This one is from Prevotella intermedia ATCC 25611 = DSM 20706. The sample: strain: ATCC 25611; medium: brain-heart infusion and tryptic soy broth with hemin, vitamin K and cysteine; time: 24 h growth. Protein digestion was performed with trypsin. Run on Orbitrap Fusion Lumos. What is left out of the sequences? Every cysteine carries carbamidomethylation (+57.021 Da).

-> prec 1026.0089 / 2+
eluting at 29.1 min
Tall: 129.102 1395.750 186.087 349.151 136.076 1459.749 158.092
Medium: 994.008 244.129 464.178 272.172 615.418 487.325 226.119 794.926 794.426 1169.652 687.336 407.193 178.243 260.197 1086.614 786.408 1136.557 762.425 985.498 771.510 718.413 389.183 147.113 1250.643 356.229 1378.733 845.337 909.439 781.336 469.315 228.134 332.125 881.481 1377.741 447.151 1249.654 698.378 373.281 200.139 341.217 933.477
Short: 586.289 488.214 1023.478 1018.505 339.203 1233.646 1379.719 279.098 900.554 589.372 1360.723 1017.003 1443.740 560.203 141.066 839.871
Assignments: 147.11 y1 +K | 260.20 y2 +L | 373.28 y3 +L | 487.33 y4 +N | 615.42 y5 +K | 771.51 y7 +GV | 900.55 y8 +E | 1086.61 y10 +GE | 1233.65 y11 +M[+15.9949] | 1459.75 y13 +PE | 794.43 y14^2 +K | 933.48 y16^2 +YD | 186.09 b2 +NA | 349.15 b3 +Y | 464.18 b4 +D | 839.87 b15^2 | 129.10 y1-18 | 469.32 y4-18 | 1169.65 y11-64 | 1395.75 y13-64 | 762.43 y14-64^2 | 332.13 b3-17 | 447.15 b4-17 | 158.09 a2 | 994.01 precursor-64^2 | 1017.00 precursor-18^2 | 200.14 internal NL-28 | 228.13 internal NL | 244.13 internal DK | 279.10 internal YD | 341.22 internal NLL | 356.23 internal KNL | 407.19 internal YDK | 560.20 internal PEM[+15.9949]GE | 136.08 imm. Y | 794.93 y14^2 iso1
Sequences that fit:
1. NAYDKPEM[+15.9949]GEEGVKNLLK [confident, 99%]
Modified residues: oxidation on M8 | Monoisotopic mass: 2050.0041 Da | Precursor error: -0.4 ppm | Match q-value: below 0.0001 | Precursor neutral mass: 2050.003 Da